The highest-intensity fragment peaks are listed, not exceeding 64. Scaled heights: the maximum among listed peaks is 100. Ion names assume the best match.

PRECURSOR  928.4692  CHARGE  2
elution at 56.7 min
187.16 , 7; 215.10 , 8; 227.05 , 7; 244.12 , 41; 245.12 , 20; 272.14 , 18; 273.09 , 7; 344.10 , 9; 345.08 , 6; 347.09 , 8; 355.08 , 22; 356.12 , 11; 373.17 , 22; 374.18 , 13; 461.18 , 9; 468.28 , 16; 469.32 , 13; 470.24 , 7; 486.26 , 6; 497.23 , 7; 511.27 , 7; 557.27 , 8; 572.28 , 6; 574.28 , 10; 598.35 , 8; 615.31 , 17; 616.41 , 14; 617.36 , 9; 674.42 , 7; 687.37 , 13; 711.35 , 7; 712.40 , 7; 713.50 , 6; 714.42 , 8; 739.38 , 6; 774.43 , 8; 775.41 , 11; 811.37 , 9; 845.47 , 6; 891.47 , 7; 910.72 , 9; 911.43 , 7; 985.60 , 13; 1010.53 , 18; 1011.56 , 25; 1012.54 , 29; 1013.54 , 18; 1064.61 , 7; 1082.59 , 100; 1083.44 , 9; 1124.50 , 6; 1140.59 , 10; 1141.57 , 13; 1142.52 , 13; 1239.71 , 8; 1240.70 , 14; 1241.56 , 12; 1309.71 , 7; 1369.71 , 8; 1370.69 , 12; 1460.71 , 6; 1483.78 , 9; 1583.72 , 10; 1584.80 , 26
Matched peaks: 511.27 = y4, 674.42 = y5 +Y, 775.41 = y6 +T, 985.60 = y8 +PL, 1082.59 = y9 +P, 598.35 = y10^2 +L, 1309.71 = y11 +N, 774.43 = b7, 1460.71 = b13, 739.38 = y13-H2O^2, 1083.44 = y9 13C
Proposed sequence: TVC[+57.0215]GENLPPLTYDQLK[+8.0142]
Confidence in the match: 99%
Modifications: carbamidomethylation on C3 and a heavy SILAC label on K16; Calculated mass: 1854.9277 Da; Precursor error: -2.1 ppm; Matched intensity: 22%; Backbone bonds with an ion: 8 of 15; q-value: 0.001; From protein: Lanosterol 14-alpha demethylase (CYP51A1, Q16850); Organism: Homo sapiens; Order not shown by the fragments: T1-E5, P9-L10, Q14-K16

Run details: Source organism: Homo sapiens. Conditions of this sample: strain: HEK293 Flp-In T-REx; material: whole cell lysate; medium: SILAC DMEM high glucose with 10% dialyzed FBS; time: 72 h after siRNA transfection; silac mix: TRABD siRNA versus non-targeting siRNA. Digested with trypsin. The peptide ions were fragmented by HCD; the mass spectrometer was Orbitrap Ascend. Fragments were measured at unit resolution, so match them within 0.5 m/z.